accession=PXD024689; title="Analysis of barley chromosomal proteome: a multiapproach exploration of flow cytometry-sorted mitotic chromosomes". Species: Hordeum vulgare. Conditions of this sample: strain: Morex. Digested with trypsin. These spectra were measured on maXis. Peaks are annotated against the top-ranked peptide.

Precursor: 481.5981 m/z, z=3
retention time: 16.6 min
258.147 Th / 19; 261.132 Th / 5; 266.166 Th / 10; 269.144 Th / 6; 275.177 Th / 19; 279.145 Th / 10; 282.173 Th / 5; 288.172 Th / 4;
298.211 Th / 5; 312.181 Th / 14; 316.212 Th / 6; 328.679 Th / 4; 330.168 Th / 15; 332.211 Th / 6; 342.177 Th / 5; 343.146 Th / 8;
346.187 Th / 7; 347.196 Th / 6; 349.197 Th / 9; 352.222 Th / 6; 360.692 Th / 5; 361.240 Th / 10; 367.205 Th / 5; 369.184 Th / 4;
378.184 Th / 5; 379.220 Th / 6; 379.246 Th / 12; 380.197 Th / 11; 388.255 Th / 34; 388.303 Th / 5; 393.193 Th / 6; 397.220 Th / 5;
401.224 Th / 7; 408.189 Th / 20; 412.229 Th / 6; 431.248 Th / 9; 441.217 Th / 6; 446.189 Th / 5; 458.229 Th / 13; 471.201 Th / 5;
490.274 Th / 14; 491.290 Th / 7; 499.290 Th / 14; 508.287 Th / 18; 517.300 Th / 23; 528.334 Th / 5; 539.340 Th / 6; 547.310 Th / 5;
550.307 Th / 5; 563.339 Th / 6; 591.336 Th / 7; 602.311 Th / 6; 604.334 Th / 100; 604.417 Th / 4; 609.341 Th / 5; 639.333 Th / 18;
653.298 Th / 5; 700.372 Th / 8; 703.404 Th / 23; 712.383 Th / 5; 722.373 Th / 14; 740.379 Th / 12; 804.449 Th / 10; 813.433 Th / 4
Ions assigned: {"y(3)": 388.255, "y(4)": 517.300, "y(5)": 604.334, "y(6)": 703.404, "y(7)": 804.449, "b(2)": 266.166, "b(3)": 379.246, "b(4)": 508.287, "b(5)": 639.333, "b(6)": 740.379, "y(2)-NH3": 258.147, "y(4)-H2O": 499.290, "b(3)-H2O": 361.240, "b(4)-H2O": 490.274, "b(6)-H2O": 722.373, "a(6)": 712.383, "SEL internal": 330.168, "HIE internal": 380.197, "SELQ internal": 458.229}
Candidate: KHIEMTVSELQK
How sure: 0.99
Molecular formula: C62H107N17O20S; Precursor mass error: +8.7 ppm; Backbone bonds with an ion: 8 of 11; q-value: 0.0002; Protein match: ATP synthase subunit gamma, mitochondrial (LOC123428245, F2CWQ6); Location: 164-175; Precursor neutral mass: 1441.772 Da